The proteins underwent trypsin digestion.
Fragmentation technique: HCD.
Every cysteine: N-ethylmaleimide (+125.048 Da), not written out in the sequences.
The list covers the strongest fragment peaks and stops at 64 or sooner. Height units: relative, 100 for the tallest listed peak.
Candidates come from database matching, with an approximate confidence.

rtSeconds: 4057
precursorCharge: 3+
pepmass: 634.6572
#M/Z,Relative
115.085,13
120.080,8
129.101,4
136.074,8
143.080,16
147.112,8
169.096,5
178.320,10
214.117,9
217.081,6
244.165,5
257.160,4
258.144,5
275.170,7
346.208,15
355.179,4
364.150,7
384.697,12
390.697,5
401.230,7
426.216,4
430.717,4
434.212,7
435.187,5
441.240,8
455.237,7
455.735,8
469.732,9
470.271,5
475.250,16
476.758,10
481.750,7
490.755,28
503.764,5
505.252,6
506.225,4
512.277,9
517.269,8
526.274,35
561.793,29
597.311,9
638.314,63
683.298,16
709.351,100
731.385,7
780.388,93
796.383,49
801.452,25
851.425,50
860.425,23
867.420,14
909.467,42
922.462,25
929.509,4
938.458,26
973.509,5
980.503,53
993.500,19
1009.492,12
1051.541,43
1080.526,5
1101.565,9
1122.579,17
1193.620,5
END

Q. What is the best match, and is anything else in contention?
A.
1) SELSHELIAAAAAYEAQK (0.99)

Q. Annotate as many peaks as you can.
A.
- y_6, 709.35
- y_7, 780.39
- y_5, 638.31
- b_9, 980.50
- y_8, 851.43
- b_7, 796.38
- b_10, 1051.54
- b_8, 909.47
- b_10^2, 526.27
- b_11^2, 561.79
- b_9^2, 490.76
- y_9, 922.46
- y_10, 993.50
- b_11, 1122.58
- y_4, 475.25
- AA internal, 143.08
- b_6, 683.30
- y_3, 346.21
- AA-CO internal, 115.09
- AAA internal, 214.12
- b_12^2, 597.31
- y_1, 147.11
- imm(Y), 136.07
- b_10-H2O^2, 517.27
- y_2, 275.17
- b_8^2, 455.24
- b_9-H2O^2, 481.75
- AYE internal, 364.15
- b_2, 217.08
- y_2-NH3, 258.14
- y_7^2, 390.70
- AAYE internal, 435.19
- b_12, 1193.62
- y_1-H2O, 129.10
- y_8^2, 426.22
- y_6^2, 355.18
- y_2-H2O, 257.16

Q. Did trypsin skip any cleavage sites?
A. None.